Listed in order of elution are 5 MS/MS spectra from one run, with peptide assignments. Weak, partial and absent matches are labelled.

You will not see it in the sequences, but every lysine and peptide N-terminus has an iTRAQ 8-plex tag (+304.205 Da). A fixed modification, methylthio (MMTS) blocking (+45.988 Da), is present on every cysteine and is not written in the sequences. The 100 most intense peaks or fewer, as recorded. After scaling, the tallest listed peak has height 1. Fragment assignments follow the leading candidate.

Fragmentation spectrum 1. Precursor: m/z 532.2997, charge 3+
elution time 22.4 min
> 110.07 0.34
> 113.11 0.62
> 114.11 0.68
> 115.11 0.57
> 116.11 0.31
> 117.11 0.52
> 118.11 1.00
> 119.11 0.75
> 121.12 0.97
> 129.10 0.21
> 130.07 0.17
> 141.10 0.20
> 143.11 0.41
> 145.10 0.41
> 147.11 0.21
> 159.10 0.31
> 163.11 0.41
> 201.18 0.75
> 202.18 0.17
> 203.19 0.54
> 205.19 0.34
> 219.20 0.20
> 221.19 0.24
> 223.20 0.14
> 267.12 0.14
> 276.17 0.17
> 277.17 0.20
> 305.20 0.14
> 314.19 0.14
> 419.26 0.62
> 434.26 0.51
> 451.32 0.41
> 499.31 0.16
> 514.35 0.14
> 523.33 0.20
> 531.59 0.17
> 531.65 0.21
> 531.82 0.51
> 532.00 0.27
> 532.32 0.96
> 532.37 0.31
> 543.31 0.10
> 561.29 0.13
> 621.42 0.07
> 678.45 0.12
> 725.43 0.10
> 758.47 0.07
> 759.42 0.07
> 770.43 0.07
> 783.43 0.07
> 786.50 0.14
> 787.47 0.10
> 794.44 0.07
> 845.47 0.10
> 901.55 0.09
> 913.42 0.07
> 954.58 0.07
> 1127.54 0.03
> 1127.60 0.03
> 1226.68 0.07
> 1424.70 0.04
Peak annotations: -
Best candidate: no confident match

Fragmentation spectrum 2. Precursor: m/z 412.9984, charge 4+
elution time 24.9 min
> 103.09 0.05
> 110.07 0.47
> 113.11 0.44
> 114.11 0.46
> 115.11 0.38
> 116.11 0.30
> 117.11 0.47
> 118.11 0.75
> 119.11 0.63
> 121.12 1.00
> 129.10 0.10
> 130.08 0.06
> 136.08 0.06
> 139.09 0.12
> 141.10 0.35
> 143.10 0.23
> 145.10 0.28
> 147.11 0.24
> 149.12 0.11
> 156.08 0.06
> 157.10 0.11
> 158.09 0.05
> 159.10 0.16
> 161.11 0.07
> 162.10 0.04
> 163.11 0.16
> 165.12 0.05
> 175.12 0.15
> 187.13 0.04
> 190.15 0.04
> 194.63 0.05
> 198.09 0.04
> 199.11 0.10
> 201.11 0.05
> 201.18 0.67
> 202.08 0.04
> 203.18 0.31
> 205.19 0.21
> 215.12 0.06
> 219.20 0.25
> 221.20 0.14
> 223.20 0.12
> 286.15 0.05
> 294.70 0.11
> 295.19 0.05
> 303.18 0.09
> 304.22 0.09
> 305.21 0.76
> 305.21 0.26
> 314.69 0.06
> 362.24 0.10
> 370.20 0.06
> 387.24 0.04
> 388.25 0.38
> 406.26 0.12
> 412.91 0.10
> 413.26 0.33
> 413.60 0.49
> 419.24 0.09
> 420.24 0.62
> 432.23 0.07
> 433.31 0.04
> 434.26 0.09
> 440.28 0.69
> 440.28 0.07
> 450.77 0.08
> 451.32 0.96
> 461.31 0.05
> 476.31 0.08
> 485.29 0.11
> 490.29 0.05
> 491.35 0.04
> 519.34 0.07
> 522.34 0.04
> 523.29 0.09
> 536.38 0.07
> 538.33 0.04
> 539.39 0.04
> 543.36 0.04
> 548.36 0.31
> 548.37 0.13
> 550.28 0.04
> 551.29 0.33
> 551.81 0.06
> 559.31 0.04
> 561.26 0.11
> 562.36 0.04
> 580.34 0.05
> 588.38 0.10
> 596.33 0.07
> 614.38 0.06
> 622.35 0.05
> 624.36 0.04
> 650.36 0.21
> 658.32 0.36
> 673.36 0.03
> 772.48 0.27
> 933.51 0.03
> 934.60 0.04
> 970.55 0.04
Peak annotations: -
Best candidate: unassigned

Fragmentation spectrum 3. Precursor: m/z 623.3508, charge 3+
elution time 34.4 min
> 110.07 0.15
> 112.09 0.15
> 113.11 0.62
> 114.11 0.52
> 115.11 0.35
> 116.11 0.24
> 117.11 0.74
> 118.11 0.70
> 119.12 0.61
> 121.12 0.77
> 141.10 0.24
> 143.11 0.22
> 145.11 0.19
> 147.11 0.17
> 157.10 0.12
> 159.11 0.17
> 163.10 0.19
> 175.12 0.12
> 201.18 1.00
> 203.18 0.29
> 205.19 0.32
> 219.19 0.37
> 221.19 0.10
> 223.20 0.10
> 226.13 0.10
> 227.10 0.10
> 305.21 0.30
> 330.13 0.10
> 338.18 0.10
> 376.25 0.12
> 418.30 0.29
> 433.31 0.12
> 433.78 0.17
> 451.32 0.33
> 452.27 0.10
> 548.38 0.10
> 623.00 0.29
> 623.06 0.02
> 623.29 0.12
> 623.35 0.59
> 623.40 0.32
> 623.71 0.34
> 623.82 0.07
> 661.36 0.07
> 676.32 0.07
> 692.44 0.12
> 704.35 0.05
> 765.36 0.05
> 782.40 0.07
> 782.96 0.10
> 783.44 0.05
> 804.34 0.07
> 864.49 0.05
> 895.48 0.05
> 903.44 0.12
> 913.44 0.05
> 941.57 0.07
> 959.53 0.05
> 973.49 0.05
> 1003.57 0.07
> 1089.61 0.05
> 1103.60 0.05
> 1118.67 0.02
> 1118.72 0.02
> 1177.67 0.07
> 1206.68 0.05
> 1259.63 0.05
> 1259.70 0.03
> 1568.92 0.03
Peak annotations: -
Best candidate: unassigned

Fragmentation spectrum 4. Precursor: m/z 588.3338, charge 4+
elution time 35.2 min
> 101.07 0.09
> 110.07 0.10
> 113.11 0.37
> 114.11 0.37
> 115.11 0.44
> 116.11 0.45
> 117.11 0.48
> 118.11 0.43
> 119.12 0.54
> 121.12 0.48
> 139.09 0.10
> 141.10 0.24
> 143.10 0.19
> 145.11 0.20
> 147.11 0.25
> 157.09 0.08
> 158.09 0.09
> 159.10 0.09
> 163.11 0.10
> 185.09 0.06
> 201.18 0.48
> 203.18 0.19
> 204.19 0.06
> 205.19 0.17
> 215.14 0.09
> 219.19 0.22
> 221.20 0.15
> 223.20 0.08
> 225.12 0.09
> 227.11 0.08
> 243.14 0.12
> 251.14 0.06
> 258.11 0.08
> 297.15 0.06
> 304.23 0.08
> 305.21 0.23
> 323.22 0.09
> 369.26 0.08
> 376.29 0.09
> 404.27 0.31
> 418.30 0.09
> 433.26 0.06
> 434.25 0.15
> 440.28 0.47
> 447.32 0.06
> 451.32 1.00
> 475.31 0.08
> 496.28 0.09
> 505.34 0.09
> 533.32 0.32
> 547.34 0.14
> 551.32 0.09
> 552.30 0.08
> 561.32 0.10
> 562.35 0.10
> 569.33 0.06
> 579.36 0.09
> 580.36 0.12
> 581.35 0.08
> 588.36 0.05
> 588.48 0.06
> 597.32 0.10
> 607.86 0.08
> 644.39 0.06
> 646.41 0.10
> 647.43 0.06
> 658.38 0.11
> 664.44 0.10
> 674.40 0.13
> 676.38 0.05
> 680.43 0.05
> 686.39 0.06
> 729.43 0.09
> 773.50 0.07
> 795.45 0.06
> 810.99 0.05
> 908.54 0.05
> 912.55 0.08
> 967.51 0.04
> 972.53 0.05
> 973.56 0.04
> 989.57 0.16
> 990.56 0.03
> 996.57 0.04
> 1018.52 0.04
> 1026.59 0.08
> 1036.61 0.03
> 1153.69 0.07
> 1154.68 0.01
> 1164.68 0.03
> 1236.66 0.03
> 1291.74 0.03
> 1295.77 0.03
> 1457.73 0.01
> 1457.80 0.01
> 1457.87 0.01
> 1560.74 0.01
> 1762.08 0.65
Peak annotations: -
Best candidate: none found

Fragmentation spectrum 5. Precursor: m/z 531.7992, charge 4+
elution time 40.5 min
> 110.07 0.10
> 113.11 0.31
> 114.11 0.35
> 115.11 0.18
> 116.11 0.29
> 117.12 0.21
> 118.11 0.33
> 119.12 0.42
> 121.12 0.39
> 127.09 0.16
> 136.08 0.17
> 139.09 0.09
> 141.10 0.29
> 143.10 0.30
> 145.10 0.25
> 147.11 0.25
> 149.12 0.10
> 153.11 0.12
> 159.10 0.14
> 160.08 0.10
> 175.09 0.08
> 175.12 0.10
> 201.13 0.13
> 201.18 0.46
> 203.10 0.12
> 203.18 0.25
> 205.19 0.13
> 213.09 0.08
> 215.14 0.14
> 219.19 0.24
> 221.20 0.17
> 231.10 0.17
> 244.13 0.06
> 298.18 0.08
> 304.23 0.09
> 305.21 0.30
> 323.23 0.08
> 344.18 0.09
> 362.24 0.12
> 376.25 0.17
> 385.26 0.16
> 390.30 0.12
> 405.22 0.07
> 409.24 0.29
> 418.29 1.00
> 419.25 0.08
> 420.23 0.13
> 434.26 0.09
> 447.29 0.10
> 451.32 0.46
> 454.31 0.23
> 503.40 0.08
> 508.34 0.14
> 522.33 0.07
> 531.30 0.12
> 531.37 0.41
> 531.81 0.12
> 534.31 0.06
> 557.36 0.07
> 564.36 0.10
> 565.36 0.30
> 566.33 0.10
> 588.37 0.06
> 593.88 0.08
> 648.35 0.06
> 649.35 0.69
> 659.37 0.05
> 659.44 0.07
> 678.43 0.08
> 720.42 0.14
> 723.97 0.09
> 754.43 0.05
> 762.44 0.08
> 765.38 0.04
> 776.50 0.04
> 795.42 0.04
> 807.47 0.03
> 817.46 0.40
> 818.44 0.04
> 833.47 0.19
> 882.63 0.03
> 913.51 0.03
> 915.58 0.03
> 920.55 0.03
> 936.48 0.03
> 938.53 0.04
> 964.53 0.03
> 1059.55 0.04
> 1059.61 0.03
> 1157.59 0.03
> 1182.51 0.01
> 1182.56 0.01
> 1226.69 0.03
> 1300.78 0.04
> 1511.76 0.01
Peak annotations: -
Best candidate: no confident match

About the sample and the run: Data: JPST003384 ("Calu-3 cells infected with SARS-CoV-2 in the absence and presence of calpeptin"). The sample was taken from Homo sapiens. Recorded for this sample: strain: Calu-3; material: cells. Protein cleavage by trypsin. Instrument = TripleTOF 5600.